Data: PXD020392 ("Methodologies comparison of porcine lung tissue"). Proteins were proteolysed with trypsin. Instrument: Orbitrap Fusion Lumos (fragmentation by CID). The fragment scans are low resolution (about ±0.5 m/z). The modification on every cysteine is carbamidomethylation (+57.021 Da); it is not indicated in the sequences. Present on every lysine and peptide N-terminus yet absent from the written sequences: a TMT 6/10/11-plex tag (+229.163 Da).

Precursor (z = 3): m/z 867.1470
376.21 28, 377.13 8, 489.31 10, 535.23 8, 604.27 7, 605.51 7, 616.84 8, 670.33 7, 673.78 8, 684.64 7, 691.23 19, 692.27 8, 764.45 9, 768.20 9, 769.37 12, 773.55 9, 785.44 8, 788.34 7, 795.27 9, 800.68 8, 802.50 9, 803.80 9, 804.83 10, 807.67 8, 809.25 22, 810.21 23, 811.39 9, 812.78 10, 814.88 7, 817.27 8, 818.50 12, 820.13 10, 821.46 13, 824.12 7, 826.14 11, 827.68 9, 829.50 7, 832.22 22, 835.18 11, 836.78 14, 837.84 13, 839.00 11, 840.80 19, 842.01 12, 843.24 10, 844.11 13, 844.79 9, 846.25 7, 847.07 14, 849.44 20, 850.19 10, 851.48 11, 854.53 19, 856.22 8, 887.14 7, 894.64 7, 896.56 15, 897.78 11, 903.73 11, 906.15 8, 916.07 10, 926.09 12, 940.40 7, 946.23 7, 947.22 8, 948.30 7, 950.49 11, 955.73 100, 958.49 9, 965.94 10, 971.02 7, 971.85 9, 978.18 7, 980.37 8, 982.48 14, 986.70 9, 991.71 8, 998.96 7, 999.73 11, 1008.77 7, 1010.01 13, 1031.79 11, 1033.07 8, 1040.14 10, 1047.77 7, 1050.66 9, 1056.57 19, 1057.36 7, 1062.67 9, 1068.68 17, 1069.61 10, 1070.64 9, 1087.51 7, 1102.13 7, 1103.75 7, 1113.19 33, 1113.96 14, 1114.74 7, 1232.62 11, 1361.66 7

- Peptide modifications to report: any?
  Modifications to report: none.

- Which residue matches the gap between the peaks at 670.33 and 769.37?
  Difference 99.04, in line with valine (V) (residue mass 99.07).

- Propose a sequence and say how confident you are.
  LLTIVADLYEQEQYSDLK - 0.99

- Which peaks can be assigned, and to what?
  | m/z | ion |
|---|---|
| 376.21 | y1 |
| 691.23 | y4 |
| 854.53 | y5 |
| 1068.68 | b8 |
| 982.48 | y6 |
| 769.37 | b5 |
| 489.31 | y2 |
| 1069.61 | b8 M+1 |
| 916.07 | y13 2+ |
| 1050.66 | b8-H2O |
| 692.27 | y4 M+1 |
| 377.13 | y1 M+1 |
| 604.27 | y3 |
| 670.33 | b4 |

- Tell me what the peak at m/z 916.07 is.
  Peak m/z 916.07 -> y13 2+: the last 13 residues (ADLYEQEQYSDLK), charge 2+.

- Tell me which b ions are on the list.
  b4, b5 and b8.

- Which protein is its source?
  Rabankyrin-5 (A0A480XWR3), residues 54 to 71; it is shared, with other genes numbering 4.

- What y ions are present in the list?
  y1, y2, y3, y4, y5, y6 and y13.